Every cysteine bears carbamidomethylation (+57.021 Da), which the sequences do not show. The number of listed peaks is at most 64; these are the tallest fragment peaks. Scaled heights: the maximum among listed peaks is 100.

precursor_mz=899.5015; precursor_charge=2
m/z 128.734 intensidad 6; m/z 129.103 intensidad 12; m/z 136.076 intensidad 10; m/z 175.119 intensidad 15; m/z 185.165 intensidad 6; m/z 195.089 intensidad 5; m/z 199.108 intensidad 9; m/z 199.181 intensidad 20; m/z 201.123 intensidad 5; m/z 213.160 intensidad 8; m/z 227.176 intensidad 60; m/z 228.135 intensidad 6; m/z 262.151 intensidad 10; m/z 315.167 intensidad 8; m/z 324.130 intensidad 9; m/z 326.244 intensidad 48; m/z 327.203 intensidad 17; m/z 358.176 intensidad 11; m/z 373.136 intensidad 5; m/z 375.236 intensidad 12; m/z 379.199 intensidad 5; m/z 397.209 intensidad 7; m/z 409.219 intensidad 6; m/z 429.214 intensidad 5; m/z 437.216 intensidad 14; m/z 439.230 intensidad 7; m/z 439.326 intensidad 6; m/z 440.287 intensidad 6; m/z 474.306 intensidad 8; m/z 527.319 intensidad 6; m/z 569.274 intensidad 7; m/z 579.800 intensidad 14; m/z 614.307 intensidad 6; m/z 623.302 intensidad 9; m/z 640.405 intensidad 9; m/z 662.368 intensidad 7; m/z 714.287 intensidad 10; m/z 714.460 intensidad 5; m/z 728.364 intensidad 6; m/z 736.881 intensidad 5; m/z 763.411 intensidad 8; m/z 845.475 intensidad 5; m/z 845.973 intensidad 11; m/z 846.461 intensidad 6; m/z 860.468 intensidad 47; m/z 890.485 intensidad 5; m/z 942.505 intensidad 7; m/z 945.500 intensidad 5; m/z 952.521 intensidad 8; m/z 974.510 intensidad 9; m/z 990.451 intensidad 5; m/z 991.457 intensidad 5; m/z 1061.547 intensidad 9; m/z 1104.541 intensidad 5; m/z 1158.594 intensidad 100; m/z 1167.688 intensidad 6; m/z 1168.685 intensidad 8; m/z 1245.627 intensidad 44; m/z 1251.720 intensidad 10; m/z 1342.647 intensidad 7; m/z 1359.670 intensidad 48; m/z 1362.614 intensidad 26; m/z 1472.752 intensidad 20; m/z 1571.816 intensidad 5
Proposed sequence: LLVLNSPSNPTGMVLSR - confident, 99%
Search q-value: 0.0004; Stretches of unproven order: G12-M13
Assignments: y1+ = 175.12, internal-LV-CO = 185.17, internal-PT = 199.11, a2+ = 199.18, internal-LS = 201.12, internal-LV = 213.16, b2+ = 227.18, internal-LN = 228.14, y2+ = 262.15, internal-LNS = 315.17, b3+ = 326.24, internal-VLN = 327.20, y3+ = 375.24, b4+ = 439.33, internal-LVLN = 440.29, y4+ = 474.31, y11++ = 579.80, y12-H2O++ = 614.31, b6+ = 640.41, y6+ = 662.37, y14-NH3++ = 728.36, y14++ = 736.88, y7+ = 763.41, y8+ = 860.47, p-H2O++ = 890.49, y9+ = 974.51, y10+ = 1061.55, y11+ = 1158.59, y12+ = 1245.63, y13-NH3+ = 1342.65, y13+ = 1359.67, y14+ = 1472.75, y15+ = 1571.82

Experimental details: Proteins were digested with trypsin. Mass spectrometer Q Exactive, fragmentation HCD.